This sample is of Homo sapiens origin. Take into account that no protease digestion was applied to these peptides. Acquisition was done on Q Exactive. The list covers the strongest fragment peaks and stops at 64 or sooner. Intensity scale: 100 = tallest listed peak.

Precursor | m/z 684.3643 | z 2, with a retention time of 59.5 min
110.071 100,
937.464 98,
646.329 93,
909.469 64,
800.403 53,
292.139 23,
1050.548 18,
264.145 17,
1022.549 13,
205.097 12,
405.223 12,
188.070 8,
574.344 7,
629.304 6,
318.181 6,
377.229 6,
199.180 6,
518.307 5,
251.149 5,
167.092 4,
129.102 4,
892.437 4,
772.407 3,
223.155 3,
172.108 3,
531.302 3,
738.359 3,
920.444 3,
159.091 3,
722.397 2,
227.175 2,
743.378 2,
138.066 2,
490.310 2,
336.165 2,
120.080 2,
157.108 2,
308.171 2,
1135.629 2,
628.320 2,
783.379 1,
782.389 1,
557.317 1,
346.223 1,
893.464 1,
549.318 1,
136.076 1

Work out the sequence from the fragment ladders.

Converting the precursor at m/z 684.3643 (2+) to neutral mass gives 1366.714 Da.

Take water plus a proton (19.018) as the start and read the y series from the C-terminus:
y1 205.097: +186.079 = W
y2 318.181: +113.084 = L/I
y(n) 722.397: +404.216 = a gap, not read here
What remains between the final y ion and the whole peptide (MH+)? 645.32 = a gap, not read here

Here is the b series, read from the N-terminus and starting from a proton (1.007):
b(n) 531.302: +530.295 = a gap, not read here
b(n) 646.329: +115.027 = D
b(n) 743.378: +97.049 = P
b(n) 800.403: +57.025 = G
b(n) 937.464: +137.061 = H
b(n) 1050.548: +113.084 = L/I
Subtracting water and the last b ion from MH+: 299.16 = a gap that may be L/I + W (this step gives no order)

Combined: <gap 530.295>DPGHLLW. These steps give only the mass of each gap. I and L are not distinguished.

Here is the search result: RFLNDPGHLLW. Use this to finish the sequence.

RFLN weighs 530.297, for the gap of 530.295.
Total: 1366.715 Da calculated, 1366.714 Da from the precursor.

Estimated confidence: very high
Peak annotations: 110.071 (H immonium); 120.080 (F immonium); 159.091 (W immonium); 199.180 (int LL-CO); 205.097 (y1); 223.155 (int HL-CO); 227.175 (int LL); 251.149 (int HL); 292.139 (int PGH); 308.171 (int GHL); 318.181 (y2); 405.223 (int PGHL); 518.307 (int PGHLL); 531.302 (b4); 628.320 (b5-H2O); 629.304 (b5-NH3); 646.329 (b5); 722.397 (y6); 743.378 (b6); 772.407 (a7); 782.389 (b7-H2O); 783.379 (b7-NH3); 800.403 (b7); 909.469 (a8); 937.464 (b8); 1022.549 (a9); 1050.548 (b9)